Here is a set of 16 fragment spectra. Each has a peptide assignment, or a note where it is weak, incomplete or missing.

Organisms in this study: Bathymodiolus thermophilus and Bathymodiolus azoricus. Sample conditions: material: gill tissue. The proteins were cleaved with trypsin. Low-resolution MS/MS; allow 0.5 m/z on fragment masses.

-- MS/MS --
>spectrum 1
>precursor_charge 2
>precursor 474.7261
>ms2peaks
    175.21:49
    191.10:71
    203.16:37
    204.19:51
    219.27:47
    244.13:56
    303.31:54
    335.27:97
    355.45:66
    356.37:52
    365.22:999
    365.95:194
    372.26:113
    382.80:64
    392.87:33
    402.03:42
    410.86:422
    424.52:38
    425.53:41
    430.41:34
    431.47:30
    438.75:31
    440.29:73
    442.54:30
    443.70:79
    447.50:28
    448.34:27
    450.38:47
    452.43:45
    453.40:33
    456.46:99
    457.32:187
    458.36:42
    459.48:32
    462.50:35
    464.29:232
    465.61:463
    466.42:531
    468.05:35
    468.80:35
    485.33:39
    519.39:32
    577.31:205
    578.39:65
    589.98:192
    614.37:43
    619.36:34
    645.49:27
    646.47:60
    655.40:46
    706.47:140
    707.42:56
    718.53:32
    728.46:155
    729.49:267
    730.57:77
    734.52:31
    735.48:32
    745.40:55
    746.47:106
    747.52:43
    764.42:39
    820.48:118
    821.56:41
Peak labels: 204.19 [y2], 335.27 [y3], 372.26 [b4], 410.86 [y7(2+)], 457.32 [a5], 464.29 [y4], 465.61 [precursor-H2O(2+)], 485.33 [b5], 577.31 [y5], 578.39 [y5 isotope], 614.37 [b6], 706.47 [y6], 707.42 [y6 isotope], 728.46 [b7-NH3], 745.40 [b7], 820.48 [y7], 821.56 [y7 isotope]
Interpretation: GANEIEMGK
Match probability: 0.95
Modifications: none | Intensity explained: 38% | Observed mass: 947.438 Da | Residues the ladder does not order: G1-A2, G8-K9

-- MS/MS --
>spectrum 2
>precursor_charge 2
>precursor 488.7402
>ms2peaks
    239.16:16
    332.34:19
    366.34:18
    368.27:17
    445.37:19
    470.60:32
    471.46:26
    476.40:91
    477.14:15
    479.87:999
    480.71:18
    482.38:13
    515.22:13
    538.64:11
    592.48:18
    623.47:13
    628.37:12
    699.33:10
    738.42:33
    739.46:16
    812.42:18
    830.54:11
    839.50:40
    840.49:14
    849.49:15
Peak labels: no ion series assigned
Interpretation: no peptide assigned
Observed mass: 975.466 Da

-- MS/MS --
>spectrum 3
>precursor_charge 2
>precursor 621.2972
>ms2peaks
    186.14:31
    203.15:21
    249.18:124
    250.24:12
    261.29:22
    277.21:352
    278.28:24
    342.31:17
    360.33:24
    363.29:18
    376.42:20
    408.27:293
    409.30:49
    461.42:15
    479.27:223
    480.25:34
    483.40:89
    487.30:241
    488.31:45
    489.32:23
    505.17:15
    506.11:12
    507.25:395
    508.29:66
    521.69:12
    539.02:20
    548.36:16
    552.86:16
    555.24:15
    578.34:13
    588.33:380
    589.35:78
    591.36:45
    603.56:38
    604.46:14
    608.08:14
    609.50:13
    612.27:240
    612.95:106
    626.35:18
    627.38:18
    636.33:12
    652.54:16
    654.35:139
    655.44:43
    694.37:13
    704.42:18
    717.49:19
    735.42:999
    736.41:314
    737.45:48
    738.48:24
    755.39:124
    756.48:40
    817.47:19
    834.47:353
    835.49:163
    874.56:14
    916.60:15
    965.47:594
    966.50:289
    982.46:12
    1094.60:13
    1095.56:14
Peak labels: no ion series assigned
Interpretation: not identified
Observed mass: 1240.580 Da

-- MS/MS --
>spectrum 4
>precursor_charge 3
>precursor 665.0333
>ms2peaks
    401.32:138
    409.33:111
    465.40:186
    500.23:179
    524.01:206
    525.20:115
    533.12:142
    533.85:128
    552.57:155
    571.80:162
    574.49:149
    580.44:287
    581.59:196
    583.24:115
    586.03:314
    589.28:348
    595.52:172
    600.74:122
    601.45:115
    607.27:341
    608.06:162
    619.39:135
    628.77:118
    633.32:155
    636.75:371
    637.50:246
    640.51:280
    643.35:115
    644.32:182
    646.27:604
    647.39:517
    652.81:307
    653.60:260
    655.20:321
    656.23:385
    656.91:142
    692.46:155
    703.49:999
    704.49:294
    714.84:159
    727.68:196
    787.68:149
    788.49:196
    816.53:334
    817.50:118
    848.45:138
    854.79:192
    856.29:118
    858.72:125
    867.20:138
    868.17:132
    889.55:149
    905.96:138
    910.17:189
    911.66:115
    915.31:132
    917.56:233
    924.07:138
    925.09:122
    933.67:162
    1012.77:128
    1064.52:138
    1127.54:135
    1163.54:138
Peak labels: 465.40 [b9(2+)], 533.12 [y10(2+)], 580.44 [b11-H2O(2+)], 589.28 [b11(2+)], 644.32 [b6], 646.27 [y6 or b12(2+)], 703.49 [y7], 704.49 [y7 isotope], 816.53 [y8], 817.50 [y8 isotope], 917.56 [y9], 924.07 [b18(2+)]
Interpretation: ISKADEAITFTLGDGTILK
Match probability: 0.98
Modifications: none | Intensity explained: 29% | Observed mass: 1992.078 Da | Residues the ladder does not order: I1-E6, A7-T9, G13-L18

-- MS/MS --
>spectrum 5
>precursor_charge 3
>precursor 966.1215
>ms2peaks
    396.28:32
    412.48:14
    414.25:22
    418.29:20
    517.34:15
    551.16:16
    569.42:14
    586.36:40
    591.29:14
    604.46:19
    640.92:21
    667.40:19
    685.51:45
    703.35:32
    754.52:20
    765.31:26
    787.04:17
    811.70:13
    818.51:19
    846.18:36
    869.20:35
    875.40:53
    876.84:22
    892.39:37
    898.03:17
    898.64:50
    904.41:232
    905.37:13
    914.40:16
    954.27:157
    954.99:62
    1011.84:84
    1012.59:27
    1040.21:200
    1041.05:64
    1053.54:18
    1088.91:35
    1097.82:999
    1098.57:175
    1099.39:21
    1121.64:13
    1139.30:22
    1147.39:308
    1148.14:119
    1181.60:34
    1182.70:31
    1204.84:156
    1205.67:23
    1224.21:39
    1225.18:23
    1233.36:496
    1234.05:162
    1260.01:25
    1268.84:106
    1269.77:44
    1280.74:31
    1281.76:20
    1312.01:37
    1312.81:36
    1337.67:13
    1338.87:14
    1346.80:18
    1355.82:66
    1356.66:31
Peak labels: no ion series assigned
Interpretation: no reliable match
Observed mass: 2895.343 Da

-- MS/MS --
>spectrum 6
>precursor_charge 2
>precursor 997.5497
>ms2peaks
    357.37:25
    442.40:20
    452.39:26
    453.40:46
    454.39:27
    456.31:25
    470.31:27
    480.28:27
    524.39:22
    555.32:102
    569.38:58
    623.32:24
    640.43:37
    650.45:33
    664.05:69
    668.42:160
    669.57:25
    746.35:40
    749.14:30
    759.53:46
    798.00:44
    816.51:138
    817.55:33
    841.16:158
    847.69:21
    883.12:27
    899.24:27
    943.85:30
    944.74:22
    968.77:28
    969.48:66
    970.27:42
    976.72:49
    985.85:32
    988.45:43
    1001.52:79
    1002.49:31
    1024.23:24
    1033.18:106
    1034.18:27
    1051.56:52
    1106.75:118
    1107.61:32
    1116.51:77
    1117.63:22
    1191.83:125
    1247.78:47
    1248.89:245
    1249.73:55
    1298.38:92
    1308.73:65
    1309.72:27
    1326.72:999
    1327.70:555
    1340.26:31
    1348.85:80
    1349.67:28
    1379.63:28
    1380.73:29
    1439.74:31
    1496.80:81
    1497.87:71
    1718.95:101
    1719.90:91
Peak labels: no ion series assigned
Interpretation: unknown
Observed mass: 1993.085 Da

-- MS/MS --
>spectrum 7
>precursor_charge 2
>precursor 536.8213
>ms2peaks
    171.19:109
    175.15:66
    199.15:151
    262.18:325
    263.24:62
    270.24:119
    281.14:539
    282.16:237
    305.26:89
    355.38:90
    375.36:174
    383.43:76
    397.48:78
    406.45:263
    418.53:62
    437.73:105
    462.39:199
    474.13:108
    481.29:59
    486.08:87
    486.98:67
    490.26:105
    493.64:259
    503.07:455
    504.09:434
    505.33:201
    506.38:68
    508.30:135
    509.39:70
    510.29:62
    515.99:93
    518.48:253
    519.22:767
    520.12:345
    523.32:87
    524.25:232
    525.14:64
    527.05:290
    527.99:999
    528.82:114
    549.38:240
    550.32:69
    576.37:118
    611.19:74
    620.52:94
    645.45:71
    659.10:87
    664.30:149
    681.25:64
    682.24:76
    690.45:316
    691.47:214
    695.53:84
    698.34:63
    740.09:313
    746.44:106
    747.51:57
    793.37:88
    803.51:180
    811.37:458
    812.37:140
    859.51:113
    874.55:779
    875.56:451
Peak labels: 171.19 [a2], 199.15 [b2], 270.24 [b3], 305.26 [y3], 355.38 [a4], 383.43 [b4], 505.33 [y5], 506.38 [y5 isotope], 527.99 [precursor-H2O(2+)], 576.37 [y6], 690.45 [y7], 803.51 [y8], 874.55 [y9], 875.56 [y9 isotope]
Interpretation: VVALNASITGK
Match probability: 0.95
Modifications: none | Intensity explained: 30% | Observed mass: 1071.628 Da | Residues the ladder does not order: S7-I8, T9-K11

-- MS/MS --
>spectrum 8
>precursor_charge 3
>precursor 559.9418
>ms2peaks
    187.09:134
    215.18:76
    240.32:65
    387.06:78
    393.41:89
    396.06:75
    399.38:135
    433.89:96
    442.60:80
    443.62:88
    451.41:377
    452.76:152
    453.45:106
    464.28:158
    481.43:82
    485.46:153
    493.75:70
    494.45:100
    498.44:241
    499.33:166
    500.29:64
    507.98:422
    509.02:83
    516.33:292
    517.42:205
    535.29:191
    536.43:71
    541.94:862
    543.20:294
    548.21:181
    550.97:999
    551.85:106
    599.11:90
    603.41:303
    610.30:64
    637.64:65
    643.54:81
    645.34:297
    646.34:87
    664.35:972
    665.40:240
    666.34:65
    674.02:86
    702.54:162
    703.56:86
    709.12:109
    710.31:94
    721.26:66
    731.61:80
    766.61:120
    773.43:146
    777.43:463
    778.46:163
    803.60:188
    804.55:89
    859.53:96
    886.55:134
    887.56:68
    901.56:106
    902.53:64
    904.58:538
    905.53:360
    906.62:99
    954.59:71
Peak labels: no ion series assigned
Interpretation: not identified
Observed mass: 1676.804 Da

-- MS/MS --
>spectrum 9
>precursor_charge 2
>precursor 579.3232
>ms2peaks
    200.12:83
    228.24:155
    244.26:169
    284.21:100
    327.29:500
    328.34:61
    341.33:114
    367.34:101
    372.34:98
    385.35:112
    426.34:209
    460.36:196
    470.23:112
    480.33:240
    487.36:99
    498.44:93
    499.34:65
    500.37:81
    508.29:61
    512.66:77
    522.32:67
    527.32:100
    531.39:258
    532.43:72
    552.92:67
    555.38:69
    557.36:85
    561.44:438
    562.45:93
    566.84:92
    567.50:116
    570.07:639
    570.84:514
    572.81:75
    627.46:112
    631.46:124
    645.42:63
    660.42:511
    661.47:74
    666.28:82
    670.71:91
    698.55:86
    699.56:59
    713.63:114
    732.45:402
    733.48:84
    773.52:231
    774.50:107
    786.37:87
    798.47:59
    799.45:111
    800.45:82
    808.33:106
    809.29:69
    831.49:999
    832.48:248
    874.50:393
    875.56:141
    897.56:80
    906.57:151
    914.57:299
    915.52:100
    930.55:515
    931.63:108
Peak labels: no ion series assigned
Interpretation: not identified
Observed mass: 1156.632 Da

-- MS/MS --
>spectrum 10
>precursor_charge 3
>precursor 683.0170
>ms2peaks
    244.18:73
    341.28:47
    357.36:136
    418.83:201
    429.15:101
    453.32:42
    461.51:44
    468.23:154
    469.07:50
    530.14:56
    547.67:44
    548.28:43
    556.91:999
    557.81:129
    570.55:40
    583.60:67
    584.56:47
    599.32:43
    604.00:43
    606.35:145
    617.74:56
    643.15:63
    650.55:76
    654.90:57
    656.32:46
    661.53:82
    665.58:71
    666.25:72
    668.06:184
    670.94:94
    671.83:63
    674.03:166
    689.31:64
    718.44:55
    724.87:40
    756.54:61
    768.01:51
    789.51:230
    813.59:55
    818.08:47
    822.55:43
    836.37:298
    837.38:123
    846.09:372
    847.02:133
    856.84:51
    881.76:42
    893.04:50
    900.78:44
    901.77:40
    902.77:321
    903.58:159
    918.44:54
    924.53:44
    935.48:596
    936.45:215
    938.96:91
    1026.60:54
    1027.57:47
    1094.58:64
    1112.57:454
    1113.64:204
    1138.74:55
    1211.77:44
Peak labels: 244.18 [y2], 357.36 [y3], 418.83 [b7(2+)], 453.32 [y4-NH3], 468.23 [b8(2+)], 556.91 [y10(2+)], 606.35 [y11(2+)], 668.06 [b12(2+)], 670.94 [y12-H2O(2+)], 689.31 [b6], 789.51 [b14(2+)], 813.59 [y7], 836.37 [b7], 837.38 [b7 isotope], 846.09 [b15(2+)], 902.77 [b16(2+)], 935.48 [b8], 936.45 [b8 isotope], 1094.58 [y10-H2O], 1112.57 [y10], 1113.64 [y10 isotope], 1211.77 [y11]
Interpretation: VM[+15.9949]VEDVM[+15.9949]VPDSTEILLPK
Match probability: 0.90
Modifications: oxidation on M2 and oxidation on M7 | Intensity explained: 66% | Observed mass: 2046.029 Da | Residues the ladder does not order: V1-V6, P9-S11, E13-I14, P17-K18

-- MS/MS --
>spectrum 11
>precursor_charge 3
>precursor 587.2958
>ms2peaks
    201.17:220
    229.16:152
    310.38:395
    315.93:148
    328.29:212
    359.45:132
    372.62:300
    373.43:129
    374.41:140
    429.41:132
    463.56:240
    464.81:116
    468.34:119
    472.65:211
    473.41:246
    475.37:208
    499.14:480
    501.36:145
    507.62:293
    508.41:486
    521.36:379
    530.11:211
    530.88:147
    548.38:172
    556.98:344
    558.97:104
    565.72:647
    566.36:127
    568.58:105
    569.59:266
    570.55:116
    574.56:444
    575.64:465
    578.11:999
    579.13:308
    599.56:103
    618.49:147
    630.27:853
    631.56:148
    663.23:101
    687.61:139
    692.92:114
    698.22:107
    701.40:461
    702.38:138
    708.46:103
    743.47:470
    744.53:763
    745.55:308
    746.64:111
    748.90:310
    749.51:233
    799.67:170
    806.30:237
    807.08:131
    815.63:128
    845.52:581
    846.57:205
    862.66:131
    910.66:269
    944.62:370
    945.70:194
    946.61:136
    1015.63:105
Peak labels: 315.93 [y6(2+)], 521.36 [b9-H2O(2+)], 556.98 [b10-H2O(2+)], 565.72 [b10(2+)], 618.49 [b5], 630.27 [y6], 701.40 [y7], 702.38 [y7 isotope], 845.52 [b7], 846.57 [b7 isotope]
Interpretation: MNIMQLNTLAPAEGEK
Match probability: 0.90
Modifications: none | Intensity explained: 24% | Observed mass: 1758.866 Da | Residues the ladder does not order: M1-Q5, L6-N7, T8-L9, P11-K16

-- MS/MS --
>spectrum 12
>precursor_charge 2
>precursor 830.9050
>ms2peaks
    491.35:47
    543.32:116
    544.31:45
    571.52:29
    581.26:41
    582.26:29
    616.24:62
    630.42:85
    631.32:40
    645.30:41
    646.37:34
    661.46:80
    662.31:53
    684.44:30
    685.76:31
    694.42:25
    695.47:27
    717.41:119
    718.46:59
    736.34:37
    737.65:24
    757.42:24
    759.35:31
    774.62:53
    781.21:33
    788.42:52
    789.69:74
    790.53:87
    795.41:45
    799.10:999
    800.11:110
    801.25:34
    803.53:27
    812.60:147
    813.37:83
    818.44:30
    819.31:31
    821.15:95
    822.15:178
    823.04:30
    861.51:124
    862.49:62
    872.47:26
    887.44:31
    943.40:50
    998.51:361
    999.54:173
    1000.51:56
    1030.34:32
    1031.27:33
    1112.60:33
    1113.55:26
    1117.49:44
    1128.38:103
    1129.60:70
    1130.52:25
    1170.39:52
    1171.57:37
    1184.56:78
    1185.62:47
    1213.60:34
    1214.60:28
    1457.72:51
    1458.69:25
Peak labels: 491.35 [y5], 645.30 [b6-H2O], 661.46 [y7], 757.42 [y8-NH3], 822.15 [precursor-H2O(2+)], 861.51 [y9], 862.49 [y9 isotope], 887.44 [b8], 998.51 [y10], 999.54 [y10 isotope], 1170.39 [b11], 1171.57 [b11 isotope], 1184.56 [y11], 1185.62 [y11 isotope], 1457.72 [b14], 1458.69 [b14 isotope]
Interpretation: SGM[+15.9949]NAWHSLGLSTVGK
Match probability: 0.90
Modifications: oxidation on M3 | Intensity explained: 29% | Observed mass: 1659.795 Da | Residues the ladder does not order: S1-A5, G10-L11, S12-V14, G15-K16

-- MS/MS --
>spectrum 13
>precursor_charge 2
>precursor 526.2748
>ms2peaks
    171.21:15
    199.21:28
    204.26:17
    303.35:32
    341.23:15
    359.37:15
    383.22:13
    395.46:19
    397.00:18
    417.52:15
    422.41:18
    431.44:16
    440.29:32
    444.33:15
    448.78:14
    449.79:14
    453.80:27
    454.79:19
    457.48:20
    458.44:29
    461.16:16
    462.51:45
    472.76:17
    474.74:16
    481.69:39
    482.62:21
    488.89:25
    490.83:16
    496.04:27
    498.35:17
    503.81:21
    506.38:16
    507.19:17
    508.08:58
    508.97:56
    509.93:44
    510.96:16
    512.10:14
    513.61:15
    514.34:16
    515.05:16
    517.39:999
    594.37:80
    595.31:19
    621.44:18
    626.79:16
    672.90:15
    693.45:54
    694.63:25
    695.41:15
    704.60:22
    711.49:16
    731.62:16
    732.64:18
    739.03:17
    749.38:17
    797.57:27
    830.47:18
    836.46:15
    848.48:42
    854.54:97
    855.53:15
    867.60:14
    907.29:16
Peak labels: 303.35 [y3], 440.29 [b5-H2O], 458.44 [b5], 462.51 [y8(2+)], 517.39 [precursor-H2O(2+)], 594.37 [y5], 595.31 [y5 isotope], 693.45 [y6], 694.63 [y6 isotope], 848.48 [b8]
Interpretation: AGTEVYQVGK
Match probability: 0.90
Modifications: none | Intensity explained: 54% | Observed mass: 1050.535 Da | Residues the ladder does not order: A1-G2, T3-E4, Y6-Q7, G9-K10

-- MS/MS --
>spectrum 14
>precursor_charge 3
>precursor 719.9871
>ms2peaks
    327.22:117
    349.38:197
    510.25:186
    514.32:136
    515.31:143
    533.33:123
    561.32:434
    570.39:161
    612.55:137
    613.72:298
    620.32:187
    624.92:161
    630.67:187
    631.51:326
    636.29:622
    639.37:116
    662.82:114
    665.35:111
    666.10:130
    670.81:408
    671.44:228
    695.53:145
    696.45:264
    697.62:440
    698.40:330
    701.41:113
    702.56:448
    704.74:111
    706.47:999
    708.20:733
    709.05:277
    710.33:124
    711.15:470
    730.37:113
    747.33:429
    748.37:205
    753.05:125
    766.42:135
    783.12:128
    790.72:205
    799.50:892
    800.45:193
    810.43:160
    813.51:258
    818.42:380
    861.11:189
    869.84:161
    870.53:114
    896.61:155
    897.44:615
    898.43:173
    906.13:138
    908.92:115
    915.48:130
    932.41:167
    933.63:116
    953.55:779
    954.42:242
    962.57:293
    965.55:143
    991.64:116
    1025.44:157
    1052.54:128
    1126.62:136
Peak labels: no ion series assigned
Interpretation: unidentified
Observed mass: 2156.939 Da

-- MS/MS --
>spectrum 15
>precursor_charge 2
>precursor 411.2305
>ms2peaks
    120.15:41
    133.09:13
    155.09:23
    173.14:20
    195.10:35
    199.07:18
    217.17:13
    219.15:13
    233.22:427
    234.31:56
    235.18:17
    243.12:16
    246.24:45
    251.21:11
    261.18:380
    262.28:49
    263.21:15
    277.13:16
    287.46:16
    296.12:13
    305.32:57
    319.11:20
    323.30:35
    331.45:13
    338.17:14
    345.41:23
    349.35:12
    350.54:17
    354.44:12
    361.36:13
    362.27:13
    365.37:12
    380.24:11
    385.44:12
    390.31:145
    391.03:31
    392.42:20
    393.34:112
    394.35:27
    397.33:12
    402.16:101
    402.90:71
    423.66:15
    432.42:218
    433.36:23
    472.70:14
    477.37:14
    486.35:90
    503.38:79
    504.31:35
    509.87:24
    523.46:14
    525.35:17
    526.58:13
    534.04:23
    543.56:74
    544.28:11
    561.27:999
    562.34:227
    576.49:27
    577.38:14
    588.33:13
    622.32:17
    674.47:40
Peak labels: 233.22 [a2], 246.24 [y2], 261.18 [b2], 345.41 [y3], 390.31 [b3], 402.16 [precursor-H2O(2+)], 432.42 [y4], 433.36 [y4 isotope], 561.27 [y5], 562.34 [y5 isotope], 576.49 [b5], 577.38 [b5 isotope], 674.47 [y6]
Interpretation: FLESVAR
Match probability: 0.75
Observed mass: 820.446 Da

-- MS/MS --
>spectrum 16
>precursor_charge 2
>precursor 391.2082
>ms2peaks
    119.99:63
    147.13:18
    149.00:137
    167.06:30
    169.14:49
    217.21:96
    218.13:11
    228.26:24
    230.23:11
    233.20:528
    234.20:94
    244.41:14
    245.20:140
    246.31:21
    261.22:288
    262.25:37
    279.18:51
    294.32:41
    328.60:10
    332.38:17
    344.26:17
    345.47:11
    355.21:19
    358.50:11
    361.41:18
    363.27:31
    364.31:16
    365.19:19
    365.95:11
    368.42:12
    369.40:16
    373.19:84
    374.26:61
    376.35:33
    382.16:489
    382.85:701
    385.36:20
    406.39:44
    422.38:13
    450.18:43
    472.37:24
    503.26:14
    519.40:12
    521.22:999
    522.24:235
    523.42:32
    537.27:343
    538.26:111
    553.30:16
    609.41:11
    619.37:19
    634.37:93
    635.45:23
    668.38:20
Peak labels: no ion series assigned
Interpretation: unknown
Observed mass: 780.402 Da